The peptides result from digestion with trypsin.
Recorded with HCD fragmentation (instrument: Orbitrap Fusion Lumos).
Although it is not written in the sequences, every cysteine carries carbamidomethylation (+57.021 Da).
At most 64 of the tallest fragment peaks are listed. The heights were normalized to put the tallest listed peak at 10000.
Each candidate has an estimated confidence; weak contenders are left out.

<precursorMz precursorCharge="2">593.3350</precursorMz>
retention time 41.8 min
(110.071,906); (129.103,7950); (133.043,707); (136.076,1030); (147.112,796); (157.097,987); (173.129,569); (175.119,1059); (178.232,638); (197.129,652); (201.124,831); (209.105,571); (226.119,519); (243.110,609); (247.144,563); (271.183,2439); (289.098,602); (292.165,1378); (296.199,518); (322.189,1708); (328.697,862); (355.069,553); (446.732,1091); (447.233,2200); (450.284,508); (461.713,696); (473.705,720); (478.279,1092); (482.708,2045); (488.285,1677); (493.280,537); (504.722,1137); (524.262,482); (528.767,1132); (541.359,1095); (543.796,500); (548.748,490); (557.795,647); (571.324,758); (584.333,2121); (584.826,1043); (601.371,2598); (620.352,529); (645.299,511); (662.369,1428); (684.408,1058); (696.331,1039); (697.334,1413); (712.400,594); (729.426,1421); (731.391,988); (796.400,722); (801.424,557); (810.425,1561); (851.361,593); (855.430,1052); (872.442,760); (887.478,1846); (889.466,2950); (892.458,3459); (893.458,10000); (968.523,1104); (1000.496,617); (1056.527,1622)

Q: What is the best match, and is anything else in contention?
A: VTLSEDRLPR - 0.99

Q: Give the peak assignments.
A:
- 175.119: y1 +R
- 541.359: y4 +RLP
- 328.697: y5++ +D
- 872.442: y7 +SE
- 493.280: y8++ +L
- 543.796: y9++ +T
- 201.124: b2 +VT
- 645.299: b6
- 801.424: b7 +R
- 855.430: y7-NH3
- 968.523: y8-NH3
- 296.199: b3-H2O
- 173.129: a2
- 584.333: precursor-H2O++
- 584.826: precursor-NH3++
Further peaks fit a co-eluting peptide: GVLAHPSPQCQINQVK, charge 3, m/z 592.65; its peaks: y1 147.112, b2 157.097, b5 478.279, y4 488.285, y5 601.371, y6 729.426, b9 887.478